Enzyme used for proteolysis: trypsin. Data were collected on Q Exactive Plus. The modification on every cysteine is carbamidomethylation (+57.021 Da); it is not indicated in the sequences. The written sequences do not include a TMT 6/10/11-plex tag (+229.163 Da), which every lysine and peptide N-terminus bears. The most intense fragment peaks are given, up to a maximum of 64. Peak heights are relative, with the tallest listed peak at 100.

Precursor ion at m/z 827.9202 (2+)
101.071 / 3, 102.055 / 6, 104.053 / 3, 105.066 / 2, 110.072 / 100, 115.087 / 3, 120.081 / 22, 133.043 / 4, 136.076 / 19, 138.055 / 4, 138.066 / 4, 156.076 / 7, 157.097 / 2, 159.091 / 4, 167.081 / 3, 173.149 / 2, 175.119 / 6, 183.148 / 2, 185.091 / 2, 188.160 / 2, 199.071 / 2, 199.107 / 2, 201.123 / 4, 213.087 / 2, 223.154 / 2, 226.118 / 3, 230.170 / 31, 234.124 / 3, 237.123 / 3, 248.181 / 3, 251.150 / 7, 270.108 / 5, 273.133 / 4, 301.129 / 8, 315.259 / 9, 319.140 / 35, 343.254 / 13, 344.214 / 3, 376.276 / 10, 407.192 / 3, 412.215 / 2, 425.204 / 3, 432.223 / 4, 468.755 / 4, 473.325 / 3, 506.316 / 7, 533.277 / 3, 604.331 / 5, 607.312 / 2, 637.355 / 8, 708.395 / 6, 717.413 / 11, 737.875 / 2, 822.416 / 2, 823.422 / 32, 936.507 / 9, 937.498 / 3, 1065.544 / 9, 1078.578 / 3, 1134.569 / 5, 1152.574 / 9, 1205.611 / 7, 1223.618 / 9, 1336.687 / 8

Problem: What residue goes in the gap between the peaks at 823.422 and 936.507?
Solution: A residue mass of 113.084, that of leucine or isoleucine (L/I), matches the observed gap of 113.085.

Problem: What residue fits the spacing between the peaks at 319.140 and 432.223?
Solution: Delta = 113.083; match: leucine or isoleucine (L/I) (residue mass 113.084).

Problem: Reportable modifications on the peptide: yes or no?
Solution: No modification to report.

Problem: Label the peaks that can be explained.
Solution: 319.140 y2, 432.223 y3, 343.254 b1, 506.316 b2, 637.355 b3, 708.395 b4, 823.422 b5, 936.507 b6, 1065.544 b7, 1152.574 b8, 1223.618 b9, 1336.687 b10, 301.129 y2-H2O, 1134.569 b8-H2O, 1205.611 b9-H2O, 315.259 a1, 223.154 int. LH-CO, 251.150 int. LH, 102.055 E immonium, 104.053 M immonium, 110.072 H immonium, 136.076 Y immonium, 230.170 intact tag

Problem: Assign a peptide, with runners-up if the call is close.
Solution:
* IYMADLESALHY | 99%

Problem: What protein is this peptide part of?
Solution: Sulfhydryl oxidase (QSOX1, A0A8C0PUZ8), residues 297 to 308.

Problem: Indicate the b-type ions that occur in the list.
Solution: b1, b2, b3, b4, b5, b6, b7, b8, b9 and b10.

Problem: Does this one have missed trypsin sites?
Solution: Missed cleavages: none.